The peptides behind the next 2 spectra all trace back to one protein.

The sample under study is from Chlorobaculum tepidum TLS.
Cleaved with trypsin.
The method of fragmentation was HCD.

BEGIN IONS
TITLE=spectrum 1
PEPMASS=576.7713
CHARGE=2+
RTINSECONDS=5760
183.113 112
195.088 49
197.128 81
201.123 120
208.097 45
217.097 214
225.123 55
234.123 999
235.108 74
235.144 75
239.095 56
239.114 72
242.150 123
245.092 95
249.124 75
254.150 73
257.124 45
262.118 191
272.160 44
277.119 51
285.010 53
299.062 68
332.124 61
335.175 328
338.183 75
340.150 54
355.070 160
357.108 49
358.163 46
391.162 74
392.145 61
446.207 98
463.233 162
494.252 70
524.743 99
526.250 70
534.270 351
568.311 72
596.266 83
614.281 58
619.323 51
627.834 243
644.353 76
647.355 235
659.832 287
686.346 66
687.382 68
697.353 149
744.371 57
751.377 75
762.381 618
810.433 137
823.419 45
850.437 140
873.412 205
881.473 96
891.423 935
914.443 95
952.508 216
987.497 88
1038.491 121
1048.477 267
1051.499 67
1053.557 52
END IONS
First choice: NFEDLAQGMK (0.99)
Fragment annotation: 335.175 y3 +GMK, 463.233 y4 +Q, 534.270 y5 +A, 647.355 y6 +L, 762.381 y7 +D, 891.423 y8 +E, 1038.491 y9 +F, 262.118 b2 +NF, 391.162 b3 +E, 446.207 y4-NH3, 744.371 y7-H2O, 873.412 y8-H2O, 245.092 b2-NH3, 234.123 a2, 249.124 internal-FE-CO, 257.124 internal-AQG, 277.119 internal-FE, 340.150 internal-EDL-H2O, 358.163 internal-EDL, 392.145 internal-FED

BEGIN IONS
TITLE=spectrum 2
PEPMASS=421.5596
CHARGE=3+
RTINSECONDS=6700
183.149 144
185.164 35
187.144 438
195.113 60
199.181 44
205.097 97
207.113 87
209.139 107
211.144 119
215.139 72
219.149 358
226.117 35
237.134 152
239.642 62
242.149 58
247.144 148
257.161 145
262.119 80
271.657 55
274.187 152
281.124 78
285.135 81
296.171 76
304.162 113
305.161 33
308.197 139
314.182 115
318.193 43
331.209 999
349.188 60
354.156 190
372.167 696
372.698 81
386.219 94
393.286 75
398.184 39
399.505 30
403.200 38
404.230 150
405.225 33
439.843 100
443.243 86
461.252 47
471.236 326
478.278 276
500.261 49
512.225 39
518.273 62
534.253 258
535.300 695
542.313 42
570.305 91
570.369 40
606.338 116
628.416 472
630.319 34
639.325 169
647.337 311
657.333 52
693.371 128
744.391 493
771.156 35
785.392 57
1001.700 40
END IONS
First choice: SFHVVSAGFGVR (0.99)
Fragment annotation: 274.187 y2 +VR, 331.209 y3 +G, 478.278 y4 +F, 239.642 y4^2, 535.300 y5 +G, 606.338 y6 +A, 693.371 y7 +S, 372.167 b3 +SFH, 471.236 b4 +V, 570.305 b5 +V, 657.333 b6 +S, 785.392 b8 +AG, 257.161 y2-NH3, 314.182 y3-NH3, 461.252 y4-NH3, 518.273 y5-NH3, 354.156 b3-H2O, 639.325 b6-H2O, 207.113 a2, 443.243 a4, 542.313 a5, 205.097 internal-GF, 209.139 internal-HV-CO, 237.134 internal-HV, 262.119 internal-GFG, 285.135 internal-FH

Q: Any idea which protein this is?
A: Demethylmenaquinone methyltransferase (menG, Q8KF69).

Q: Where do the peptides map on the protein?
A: SFHVVSAGFGVR (125-136), NFEDLAQGMK (137-146).

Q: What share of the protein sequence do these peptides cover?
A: The peptides include 22 of the 242 residues of the protein (9%).